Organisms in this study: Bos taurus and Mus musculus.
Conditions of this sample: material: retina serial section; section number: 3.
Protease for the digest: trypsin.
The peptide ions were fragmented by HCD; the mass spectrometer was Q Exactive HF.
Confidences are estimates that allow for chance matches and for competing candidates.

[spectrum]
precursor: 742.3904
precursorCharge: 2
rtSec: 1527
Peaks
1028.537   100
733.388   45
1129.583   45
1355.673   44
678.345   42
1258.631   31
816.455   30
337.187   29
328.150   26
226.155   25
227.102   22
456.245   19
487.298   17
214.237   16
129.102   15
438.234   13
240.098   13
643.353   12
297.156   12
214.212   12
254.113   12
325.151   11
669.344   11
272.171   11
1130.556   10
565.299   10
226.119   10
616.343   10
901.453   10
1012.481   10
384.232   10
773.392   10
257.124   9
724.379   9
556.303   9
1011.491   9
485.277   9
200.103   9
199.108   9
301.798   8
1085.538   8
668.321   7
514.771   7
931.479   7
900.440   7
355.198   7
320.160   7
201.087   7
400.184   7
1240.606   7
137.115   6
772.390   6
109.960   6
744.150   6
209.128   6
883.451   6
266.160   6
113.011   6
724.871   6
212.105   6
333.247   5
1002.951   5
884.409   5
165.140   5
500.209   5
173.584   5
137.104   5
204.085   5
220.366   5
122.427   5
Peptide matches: {"KPETPDSLESKPR": 0.99}
Modified residues: none
Matched intensity: 62%
Bonds covered: 9 of 12
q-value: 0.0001
Order not shown by the fragments: S7-L8, S10-K11, P12-R13
Matched peaks:
- 272.17: y2
- 487.30: y4
- 616.34: y5
- 816.46: y7
- 931.48: y8
- 1028.54: y9
- 514.77: y9++
- 1129.58: y10
- 565.30: y10++
- 1258.63: y11
- 1355.67: y12
- 678.35: y12++
- 226.16: b2
- 355.20: b3
- 456.25: b4
- 668.32: b6
- 1011.49: y9-NH3
- 1240.61: y11-H2O
- 669.34: y12-H2O++
- 209.13: b2-NH3
- 337.19: b3-H2O
- 438.23: b4-H2O
- 733.39: precursor-H2O++
- 199.11: TP internal
- 227.10: PE internal
- 328.15: PET internal